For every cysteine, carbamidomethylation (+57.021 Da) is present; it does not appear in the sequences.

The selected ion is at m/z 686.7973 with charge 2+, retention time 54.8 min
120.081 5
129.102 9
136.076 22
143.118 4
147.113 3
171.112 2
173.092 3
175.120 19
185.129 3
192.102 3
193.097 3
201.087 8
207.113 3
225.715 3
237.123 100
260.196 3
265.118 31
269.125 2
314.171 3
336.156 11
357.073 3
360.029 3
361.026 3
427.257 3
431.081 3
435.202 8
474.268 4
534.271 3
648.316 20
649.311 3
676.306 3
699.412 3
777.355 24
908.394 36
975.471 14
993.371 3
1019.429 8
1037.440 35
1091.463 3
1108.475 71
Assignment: TYAEMENVMER (prob. 0.99)
Formula: C56H89N15O21S2
Share of listed intensity explained: 81%
Backbone bonds with an ion: 8 of 10
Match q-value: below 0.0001
Protein match: GrpE protein homolog (LOC101265457, A0A3Q7HFK7)
Residues whose order the peaks leave open: T1-Y2, M9-E10
Assigned peaks: 136.076 is immonium Y | 173.092 is internal AE-CO | 175.120 is y1 | 201.087 is internal AE | 237.123 is a2 | 265.118 is b2 | 336.156 is b3 | 435.202 is y3 | 534.271 is y4 | 648.316 is y5 | 777.355 is y6 | 908.394 is y7 | 1019.429 is y8-H2O | 1037.440 is y8 | 1108.475 is y9

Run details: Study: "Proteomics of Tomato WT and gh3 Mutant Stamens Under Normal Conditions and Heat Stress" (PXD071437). The sample under study is from Solanum lycopersicum. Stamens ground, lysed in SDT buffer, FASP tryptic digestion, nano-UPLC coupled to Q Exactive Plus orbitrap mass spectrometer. Digestion of the proteins employed trypsin.